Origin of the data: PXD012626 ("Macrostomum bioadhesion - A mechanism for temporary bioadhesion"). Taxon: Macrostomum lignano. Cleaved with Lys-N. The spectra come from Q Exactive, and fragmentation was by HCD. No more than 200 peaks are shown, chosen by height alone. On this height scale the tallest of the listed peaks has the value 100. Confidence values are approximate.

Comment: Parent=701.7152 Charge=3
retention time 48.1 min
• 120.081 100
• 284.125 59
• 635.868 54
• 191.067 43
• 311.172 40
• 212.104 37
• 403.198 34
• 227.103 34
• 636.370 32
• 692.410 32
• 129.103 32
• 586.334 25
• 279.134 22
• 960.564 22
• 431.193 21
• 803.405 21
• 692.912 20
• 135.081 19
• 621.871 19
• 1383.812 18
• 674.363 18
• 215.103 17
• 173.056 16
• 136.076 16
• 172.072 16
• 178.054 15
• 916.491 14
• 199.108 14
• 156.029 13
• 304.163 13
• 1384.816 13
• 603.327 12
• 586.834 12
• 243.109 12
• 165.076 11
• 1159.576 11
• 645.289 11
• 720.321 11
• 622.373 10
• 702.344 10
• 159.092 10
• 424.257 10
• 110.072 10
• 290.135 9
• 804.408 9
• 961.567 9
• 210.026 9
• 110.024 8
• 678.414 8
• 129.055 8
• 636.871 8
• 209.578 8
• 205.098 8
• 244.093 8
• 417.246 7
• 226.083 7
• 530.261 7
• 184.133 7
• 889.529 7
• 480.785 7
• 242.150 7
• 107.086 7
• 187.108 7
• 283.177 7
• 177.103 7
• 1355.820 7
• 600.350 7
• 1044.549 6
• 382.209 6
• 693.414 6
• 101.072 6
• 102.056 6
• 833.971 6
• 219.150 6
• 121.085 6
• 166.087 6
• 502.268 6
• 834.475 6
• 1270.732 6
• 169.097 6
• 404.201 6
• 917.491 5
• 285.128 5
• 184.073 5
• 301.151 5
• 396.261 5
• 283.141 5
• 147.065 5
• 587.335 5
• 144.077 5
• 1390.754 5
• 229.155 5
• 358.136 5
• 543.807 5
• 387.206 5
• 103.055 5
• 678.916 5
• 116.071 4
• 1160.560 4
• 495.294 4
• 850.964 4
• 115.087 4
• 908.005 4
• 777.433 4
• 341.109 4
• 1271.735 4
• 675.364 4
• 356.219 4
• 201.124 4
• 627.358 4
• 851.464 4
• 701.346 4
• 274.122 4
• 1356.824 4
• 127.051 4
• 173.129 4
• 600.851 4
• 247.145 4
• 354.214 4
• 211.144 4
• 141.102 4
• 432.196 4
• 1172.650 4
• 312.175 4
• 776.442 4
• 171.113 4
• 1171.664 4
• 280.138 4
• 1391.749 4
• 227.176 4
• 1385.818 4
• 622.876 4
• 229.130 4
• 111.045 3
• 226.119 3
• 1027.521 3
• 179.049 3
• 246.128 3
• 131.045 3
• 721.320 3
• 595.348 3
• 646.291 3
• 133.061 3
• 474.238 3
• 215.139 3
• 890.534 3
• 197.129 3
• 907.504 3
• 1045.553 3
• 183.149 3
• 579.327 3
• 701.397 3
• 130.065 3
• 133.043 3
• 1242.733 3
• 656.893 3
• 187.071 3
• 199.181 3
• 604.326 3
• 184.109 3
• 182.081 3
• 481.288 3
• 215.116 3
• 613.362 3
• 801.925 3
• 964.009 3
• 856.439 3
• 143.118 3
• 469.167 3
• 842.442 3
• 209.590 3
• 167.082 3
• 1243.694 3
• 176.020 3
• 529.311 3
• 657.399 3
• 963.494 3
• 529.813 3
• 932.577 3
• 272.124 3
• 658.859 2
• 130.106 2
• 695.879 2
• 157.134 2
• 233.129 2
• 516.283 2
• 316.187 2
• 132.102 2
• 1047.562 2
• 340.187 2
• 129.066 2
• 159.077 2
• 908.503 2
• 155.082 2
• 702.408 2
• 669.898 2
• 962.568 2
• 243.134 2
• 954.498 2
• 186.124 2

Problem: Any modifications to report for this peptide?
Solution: No, there is none to report.

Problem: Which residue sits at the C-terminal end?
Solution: Glycine, symbol G.

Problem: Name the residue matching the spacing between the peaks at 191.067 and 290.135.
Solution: The peaks are 99.068 apart, matching valine (V) with residue mass 99.068.

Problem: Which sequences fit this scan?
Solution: KQRYSILAPNVIPEGFVDG
Assignment confidence: high

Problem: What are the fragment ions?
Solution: {"120.081": "immonium F", "284.125": "internal PEG", "635.868": "b11(2+)", "191.067": "y2", "311.172": "internal PNV", "636.370": "b11(2+) isotope", "692.410": "b12(2+)", "586.334": "b10(2+)", "960.564": "b8", "431.193": "internal PEGF", "692.912": "b12(2+) isotope", "1383.812": "b12", "173.056": "y2-H2O", "136.076": "immonium Y", "1384.816": "b12 isotope", "586.834": "b10(2+) isotope", "645.289": "internal PEGFVD", "720.321": "y7", "424.257": "internal PNVI", "290.135": "y3", "961.567": "b8 isotope", "636.871": "b11(2+) 2nd isotope", "530.261": "internal PEGFV", "889.529": "b7", "480.785": "b8(2+)", "1355.820": "a12", "382.209": "internal APNV", "693.414": "b12(2+) 2nd isotope", "101.072": "immonium Q", "102.056": "immonium E", "833.971": "b15(2+)", "121.085": "immonium F isotope", "834.475": "b15(2+) isotope", "1270.732": "b11", "285.128": "internal PEG isotope", "283.141": "internal APN", "587.335": "b10(2+) 2nd isotope", "908.005": "b16(2+) isotope", "1271.735": "b11 isotope", "627.358": "b11-NH3(2+)", "1356.824": "a12 isotope", "432.196": "internal PEGF isotope", "312.175": "internal PNV isotope", "776.442": "b6", "1171.664": "b10", "1385.818": "b12 2nd isotope", "721.320": "y7 isotope", "646.291": "internal PEGFVD isotope", "890.534": "b7 isotope", "907.504": "b16(2+)", "1242.733": "a11", "481.288": "b8(2+) isotope", "529.311": "b9(2+)", "529.813": "b9(2+) isotope", "272.124": "y3-H2O", "340.187": "internal IPE", "908.503": "b16(2+) 2nd isotope", "962.568": "b8 2nd isotope"}

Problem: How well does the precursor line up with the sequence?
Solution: Using the theoretical m/z of 701.7126, one obtains an error of +3.7 ppm.

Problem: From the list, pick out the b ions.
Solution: b6, b7, b8, b9, b10, b11, b12, b15 and b16.

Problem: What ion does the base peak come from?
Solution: Peak at m/z 120.081, assigned immonium F: the immonium ion of phenylalanine.